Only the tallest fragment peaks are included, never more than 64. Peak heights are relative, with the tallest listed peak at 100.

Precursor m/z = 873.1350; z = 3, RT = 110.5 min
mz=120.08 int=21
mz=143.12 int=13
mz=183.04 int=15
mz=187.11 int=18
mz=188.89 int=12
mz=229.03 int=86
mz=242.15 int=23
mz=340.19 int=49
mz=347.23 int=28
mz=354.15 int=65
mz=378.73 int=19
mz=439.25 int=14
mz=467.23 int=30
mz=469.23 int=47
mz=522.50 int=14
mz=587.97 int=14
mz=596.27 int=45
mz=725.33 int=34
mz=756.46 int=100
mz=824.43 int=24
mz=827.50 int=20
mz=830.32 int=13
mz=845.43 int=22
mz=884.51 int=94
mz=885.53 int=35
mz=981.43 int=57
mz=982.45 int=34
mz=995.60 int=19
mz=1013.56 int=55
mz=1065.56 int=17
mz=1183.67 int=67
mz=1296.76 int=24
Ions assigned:
347.23	y3
756.46	y7
378.73	y7²⁺
827.50	y8
884.51	y9
1013.56	y10
1183.67	y12
1296.76	y13
354.15	b3
467.23	b4
596.27	b5
981.43	b9
242.15	internal LQ
340.19	internal PLE
Peptide: C[Pyro-carbamidomethyl]LPLEEGQAVLQLGIEGAPQALSIK 0.70; alternatively none of these 0.30

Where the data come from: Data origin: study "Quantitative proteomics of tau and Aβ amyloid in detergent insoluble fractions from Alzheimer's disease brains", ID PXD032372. Origin (species): Homo sapiens. Recorded for this sample: material: frontal cortex; clinical group: Alzheimer's disease. Enzyme: trypsin. Precursors were fragmented using HCD; instrument: Orbitrap Eclipse.